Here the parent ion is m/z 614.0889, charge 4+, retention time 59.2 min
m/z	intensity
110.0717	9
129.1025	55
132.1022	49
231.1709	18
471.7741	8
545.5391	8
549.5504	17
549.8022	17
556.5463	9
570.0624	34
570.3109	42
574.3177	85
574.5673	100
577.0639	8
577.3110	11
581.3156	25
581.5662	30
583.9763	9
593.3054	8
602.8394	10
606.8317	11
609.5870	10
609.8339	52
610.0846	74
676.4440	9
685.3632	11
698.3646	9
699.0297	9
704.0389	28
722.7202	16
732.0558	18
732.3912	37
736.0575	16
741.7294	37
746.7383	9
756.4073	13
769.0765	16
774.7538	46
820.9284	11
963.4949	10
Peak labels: 110.0717 H immonium | 132.1022 y1 | 231.1709 y2 | 471.7741 y8²⁺ | 593.3054 b15³⁺ | 606.8317 b10²⁺ | 609.5870 parent-H2O⁴⁺ | 609.8339 parent-NH3⁴⁺ | 610.0846 parent-NH3⁴⁺ 13C | 676.4440 y6 | 704.0389 b18³⁺ | 741.7294 b19³⁺ | 746.7383 y19³⁺ | 756.4073 b13²⁺ | 774.7538 b20³⁺ | 820.9284 b14²⁺
Leading candidate: KSEIAHRFKDLGEEHFKGLVL [90%]
PTMs: none
Molecular formula: C112H177N31O31
Error: +1.6 ppm
Explained intensity: 39%
Bonds covered: 8 of 20
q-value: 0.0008
Protein match: Albumin (ALB, P02769)
Species: Bos taurus
Order taken from the database: K1-S2, E3-D10, L11-E13, F16-G18

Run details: Sample origin: Homo sapiens. The sample: genotype: wild type. No protease was used to prepare these peptides. Which instrument? Orbitrap Exploris 480.